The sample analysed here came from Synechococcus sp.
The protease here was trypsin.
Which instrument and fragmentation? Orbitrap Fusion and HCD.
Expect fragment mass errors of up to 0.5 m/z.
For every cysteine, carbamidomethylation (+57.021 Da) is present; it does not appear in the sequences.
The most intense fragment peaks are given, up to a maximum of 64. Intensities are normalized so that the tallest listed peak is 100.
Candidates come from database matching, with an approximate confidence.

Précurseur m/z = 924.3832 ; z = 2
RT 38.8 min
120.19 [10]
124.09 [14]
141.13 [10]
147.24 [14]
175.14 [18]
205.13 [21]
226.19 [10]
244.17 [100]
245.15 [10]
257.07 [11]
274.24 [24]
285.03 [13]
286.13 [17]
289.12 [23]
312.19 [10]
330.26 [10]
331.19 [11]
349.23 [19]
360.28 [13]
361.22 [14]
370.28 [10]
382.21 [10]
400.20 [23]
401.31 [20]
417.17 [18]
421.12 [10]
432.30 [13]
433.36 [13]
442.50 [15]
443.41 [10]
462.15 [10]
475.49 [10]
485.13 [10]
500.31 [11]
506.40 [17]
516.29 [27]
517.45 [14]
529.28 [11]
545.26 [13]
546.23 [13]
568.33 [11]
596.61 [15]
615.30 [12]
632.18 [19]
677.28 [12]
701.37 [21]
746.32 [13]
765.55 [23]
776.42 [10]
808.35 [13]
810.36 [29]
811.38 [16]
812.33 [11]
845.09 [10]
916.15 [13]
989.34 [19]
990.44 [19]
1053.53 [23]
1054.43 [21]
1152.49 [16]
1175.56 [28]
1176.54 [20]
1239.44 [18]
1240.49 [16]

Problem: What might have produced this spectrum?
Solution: GM[Oxidation]GSFLSVCQGSDM[Oxidation]DPK
ID confidence: confident

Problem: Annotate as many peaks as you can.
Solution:
imm F: 120.19
y1: 147.24
b2: 205.13
y2-H2O: 226.19
y2 or b3-H2O: 244.17
b4-H2O: 331.19
b4: 349.23
y4: 506.40
y7: 765.55
y9: 1053.53
y10: 1152.49
y11: 1239.44
y11 M+1: 1240.49

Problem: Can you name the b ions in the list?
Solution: b2 and b4.

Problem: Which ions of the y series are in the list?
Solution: y1, y4, y7, y9, y10 and y11.

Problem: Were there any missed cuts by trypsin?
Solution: Count: 0.